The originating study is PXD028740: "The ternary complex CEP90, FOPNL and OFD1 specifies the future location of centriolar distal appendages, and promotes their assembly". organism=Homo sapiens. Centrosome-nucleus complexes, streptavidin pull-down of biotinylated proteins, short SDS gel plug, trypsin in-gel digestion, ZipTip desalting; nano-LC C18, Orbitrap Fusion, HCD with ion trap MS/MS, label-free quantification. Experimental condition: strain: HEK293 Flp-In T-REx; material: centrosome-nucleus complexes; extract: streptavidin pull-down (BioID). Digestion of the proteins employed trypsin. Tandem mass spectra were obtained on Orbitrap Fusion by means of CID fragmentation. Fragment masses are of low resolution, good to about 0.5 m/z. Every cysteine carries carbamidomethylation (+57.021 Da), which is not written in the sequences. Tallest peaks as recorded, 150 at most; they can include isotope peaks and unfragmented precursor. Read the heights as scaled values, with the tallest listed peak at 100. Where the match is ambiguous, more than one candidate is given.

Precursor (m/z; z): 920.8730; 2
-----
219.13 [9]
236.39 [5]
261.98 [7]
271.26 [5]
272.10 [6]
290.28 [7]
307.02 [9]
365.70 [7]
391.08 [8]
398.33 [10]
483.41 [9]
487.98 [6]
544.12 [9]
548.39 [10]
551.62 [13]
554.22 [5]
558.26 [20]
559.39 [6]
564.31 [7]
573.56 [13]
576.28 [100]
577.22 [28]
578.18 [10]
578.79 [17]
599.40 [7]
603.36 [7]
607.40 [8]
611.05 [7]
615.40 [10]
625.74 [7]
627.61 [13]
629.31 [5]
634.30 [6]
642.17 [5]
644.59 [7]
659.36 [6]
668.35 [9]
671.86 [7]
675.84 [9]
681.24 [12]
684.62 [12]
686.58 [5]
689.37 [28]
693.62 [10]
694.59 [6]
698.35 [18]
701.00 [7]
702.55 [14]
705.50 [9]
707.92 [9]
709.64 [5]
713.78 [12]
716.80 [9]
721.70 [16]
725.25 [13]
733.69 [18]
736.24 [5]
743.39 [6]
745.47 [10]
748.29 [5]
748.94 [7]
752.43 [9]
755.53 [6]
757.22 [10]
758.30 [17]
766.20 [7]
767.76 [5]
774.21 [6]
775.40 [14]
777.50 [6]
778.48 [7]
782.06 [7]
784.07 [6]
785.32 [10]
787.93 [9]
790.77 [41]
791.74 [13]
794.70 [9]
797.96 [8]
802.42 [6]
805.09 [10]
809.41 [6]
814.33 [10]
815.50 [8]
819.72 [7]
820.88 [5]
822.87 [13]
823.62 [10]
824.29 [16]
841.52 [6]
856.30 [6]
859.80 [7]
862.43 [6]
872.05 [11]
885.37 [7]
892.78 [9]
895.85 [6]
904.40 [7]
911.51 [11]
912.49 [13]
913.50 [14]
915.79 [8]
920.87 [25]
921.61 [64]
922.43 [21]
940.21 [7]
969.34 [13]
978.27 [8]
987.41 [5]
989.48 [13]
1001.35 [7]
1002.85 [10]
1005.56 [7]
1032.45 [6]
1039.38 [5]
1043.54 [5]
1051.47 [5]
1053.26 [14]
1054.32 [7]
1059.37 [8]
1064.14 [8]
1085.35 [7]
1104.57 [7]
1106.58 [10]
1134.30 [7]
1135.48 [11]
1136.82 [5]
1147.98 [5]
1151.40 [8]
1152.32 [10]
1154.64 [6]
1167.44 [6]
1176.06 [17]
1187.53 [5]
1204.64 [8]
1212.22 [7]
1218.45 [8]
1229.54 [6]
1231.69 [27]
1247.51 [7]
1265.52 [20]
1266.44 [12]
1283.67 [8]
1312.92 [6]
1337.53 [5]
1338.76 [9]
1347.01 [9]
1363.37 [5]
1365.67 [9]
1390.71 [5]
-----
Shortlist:
1. SSSSESEDEDVIPATQC	leaning, 70%
Neutral mass: 1839.731 Da
Peak labels:
b3: 261.98
y2: 307.02
y5-H2O: 558.26
y5: 576.28
y5 isotope: 577.22
y6: 689.37
b8: 809.41
y8-H2O: 885.37
y9: 1032.45
b10: 1053.26
b10 isotope: 1054.32
b11: 1152.32
b12-H2O: 1247.51
b12: 1265.52
b12 isotope: 1266.44